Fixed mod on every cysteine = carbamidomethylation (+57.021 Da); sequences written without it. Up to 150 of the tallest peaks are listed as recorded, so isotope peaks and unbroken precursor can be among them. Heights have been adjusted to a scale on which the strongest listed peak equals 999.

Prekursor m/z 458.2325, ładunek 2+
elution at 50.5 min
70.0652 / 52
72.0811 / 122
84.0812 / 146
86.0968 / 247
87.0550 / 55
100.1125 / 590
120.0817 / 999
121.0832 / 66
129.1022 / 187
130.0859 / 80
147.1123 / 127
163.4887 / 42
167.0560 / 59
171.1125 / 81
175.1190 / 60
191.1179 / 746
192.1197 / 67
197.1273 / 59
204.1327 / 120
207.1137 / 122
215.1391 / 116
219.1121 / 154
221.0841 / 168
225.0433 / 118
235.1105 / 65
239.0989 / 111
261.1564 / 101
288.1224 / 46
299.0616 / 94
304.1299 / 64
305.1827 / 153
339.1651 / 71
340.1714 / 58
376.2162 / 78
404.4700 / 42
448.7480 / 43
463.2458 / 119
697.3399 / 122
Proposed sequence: AFSFSATGK
Est. probability: 99%
PTMs: none
Molecular formula: C42H62N10O13
Theoretical neutral mass: 914.4498 Da
Precursor error: +0.7 ppm
Cleavages seen: 6 of 8
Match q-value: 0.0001
Protein: UDP-N-acetylmuramoyl-L-alanyl-D-glutamate--L-lysine ligase (murE, Q04JL8)
Species: Streptococcus pneumoniae
Neutral mass: 914.450 Da
Peak identities:
147.1123 y1+
204.1327 y2+
305.1827 y3+
376.2162 y4+
463.2458 y5+
697.3399 y7+
219.1121 b2+
129.1022 y1-H2O+
130.0859 y1-NH3+
191.1179 a2+
84.0812 imm(K-NH3)
120.0817 imm(F)
121.0832 imm(F) isotope
192.1197 a2+ isotope

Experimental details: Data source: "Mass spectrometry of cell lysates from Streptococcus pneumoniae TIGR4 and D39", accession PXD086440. The study covers Streptococcus pneumoniae TIGR4 and Streptococcus pneumoniae D39. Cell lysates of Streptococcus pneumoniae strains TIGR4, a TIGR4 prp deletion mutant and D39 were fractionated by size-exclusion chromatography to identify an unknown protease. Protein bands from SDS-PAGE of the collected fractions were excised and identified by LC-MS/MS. Recorded for this sample: strain: TIGR4; genotype: wild type; material: cell lysate; extract: size-exclusion fractions 4-5, >10 kDa, SDS-PAGE band. Proteolysis: trypsin. Acquired on Q Exactive HF.